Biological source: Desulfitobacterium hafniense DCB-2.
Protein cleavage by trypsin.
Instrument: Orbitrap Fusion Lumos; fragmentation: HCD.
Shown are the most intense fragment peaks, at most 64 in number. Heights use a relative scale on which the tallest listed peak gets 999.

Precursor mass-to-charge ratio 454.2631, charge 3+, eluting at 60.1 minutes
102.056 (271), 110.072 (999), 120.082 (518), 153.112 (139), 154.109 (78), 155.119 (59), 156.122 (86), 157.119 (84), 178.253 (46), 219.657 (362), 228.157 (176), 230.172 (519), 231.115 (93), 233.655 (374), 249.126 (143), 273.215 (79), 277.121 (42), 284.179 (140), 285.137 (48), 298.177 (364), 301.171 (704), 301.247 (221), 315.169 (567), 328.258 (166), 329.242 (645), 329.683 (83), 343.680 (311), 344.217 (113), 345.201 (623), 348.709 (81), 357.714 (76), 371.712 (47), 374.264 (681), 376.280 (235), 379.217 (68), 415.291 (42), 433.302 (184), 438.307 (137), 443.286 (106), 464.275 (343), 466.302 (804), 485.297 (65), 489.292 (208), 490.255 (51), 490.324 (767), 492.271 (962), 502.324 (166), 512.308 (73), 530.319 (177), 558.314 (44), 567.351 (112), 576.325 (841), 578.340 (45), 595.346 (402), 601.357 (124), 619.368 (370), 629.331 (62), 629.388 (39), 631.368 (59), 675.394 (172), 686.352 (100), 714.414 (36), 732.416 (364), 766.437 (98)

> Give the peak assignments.
imm(E): 102.056
imm(H): 110.072
imm(F): 120.082
cleaved tag: 230.172
b2 2+: 233.655
b3 2+: 298.177
a1: 301.247
b1: 329.242
b4 2+: 371.712
y1: 376.280
y2-H2O: 415.291
y2: 433.302
a2: 438.307
b2: 466.302
y3: 490.324
a3: 567.351
b3: 595.346
y4-H2O: 601.357
y4: 619.368
y5: 766.437

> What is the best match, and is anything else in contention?
1) (+229.16)-VHEFEGGK(+229.16): firm, 99%

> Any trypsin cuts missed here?
Missed cleavages: none.

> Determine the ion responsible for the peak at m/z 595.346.
The ion b3 gives the peak at m/z 595.346; it corresponds to the first 3 residues (VHE), charge 1+.

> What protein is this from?
Dimethylsulfoxide reductase, chain B (Dhaf_4695, B8FXU0), residues 38 to 45.